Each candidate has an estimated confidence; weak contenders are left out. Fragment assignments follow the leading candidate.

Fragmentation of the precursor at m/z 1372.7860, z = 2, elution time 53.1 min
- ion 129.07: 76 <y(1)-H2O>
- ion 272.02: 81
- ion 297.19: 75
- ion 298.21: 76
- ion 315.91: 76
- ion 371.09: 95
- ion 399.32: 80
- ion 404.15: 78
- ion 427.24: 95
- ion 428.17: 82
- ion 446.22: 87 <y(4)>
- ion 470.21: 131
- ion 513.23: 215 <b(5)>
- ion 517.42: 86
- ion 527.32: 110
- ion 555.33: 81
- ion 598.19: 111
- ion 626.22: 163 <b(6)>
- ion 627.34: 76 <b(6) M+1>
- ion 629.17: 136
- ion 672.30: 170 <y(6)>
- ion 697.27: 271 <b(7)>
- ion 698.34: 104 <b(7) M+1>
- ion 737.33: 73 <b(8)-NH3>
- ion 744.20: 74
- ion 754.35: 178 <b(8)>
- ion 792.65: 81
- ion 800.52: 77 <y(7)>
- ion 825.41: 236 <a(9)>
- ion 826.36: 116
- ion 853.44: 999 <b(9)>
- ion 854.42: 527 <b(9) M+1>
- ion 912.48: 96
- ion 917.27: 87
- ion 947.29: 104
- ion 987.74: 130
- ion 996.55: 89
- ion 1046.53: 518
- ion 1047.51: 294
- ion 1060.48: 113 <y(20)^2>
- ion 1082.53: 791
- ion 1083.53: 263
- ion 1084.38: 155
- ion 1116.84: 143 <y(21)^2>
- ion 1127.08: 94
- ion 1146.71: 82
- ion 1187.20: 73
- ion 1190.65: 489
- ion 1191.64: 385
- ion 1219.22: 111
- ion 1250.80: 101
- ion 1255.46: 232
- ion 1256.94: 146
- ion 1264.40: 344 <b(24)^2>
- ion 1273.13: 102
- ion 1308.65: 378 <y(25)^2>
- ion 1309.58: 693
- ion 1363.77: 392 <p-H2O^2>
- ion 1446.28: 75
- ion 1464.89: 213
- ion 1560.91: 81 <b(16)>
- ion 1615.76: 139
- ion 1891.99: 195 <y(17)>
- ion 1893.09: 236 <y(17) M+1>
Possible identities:
- KVVADIAGVPAQINIAEVRKPELDAK (confidence 90%)
Chemical formula: C122H210N34O37; Calculated mass: 2743.5596 Da; Mass error: -0.8 ppm; Bond coverage: 11 of 25; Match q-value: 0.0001; Order not shown by the fragments: V2-D5, P10-A16, E17-R19, P21-E22, L23-D24, A25-K26

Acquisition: The proteins were cleaved with trypsin. For these measurements the instrument was Orbitrap Fusion and fragmentation was done by HCD. Expect fragment mass errors of up to 0.5 m/z.